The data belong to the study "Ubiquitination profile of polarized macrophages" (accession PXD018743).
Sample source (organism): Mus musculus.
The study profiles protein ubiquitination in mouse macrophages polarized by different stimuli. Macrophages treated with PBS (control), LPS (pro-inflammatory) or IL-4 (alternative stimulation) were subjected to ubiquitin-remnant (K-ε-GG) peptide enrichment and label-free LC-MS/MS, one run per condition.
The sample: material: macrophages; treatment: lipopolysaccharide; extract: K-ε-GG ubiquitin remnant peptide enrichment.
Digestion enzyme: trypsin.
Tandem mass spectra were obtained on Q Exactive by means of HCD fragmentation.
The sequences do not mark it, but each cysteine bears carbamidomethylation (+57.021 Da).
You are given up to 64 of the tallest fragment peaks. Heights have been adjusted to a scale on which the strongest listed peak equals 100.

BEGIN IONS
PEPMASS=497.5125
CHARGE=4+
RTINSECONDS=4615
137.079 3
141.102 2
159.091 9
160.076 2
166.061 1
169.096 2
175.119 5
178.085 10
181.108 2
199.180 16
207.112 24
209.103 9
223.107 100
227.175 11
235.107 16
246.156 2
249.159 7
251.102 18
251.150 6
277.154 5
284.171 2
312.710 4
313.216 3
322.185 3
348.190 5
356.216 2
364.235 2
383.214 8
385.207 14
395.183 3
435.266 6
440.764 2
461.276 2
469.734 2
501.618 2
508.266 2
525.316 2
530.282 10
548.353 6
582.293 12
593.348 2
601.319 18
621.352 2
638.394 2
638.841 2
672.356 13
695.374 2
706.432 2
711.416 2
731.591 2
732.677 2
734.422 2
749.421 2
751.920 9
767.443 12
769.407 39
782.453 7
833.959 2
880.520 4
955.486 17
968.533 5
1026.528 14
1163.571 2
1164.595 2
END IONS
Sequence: SYAYLLLHAWPAAFHAR
Chance of being right: 99%
Could also be: none
Calculated mass: 1986.0264 Da | Error: -2.8 ppm | Bond coverage: 14 of 16 | Protein: Alpha-1,2-mannosyltransferase ALG9 (Alg9, Q8VDI9) | Measured neutral mass: 1986.021 Da | Order taken from the database: S1-Y2, A3-Y4
Labelled peaks: 141.102 PA-CO internal, 159.091 W immonium, 169.096 PA internal, 175.119 y1, 181.108 HA-CO internal, 199.180 LL-CO internal, 207.112 YA-CO internal, 209.103 HA internal, 223.107 a2, 227.175 LL internal, 235.107 YA internal, 246.156 y2, 249.159 YL-CO internal, 251.102 b2, 251.150 LH internal, 277.154 YL internal, 322.185 LHA internal, 348.190 AYL internal, 364.235 LLH internal, 383.214 y3, 385.207 y7 2+, 395.183 HAW internal, 461.276 AYLL internal, 469.734 y8-NH3 2+, 501.618 y13 3+, 508.266 LHAW internal, 530.282 y4, 582.293 y10 2+, 601.319 y5, 638.841 y11 2+, 672.356 y6, 695.374 y12 2+, 751.920 y13 2+, 769.407 y7, 955.486 y8, 1026.528 y9, 1163.571 y10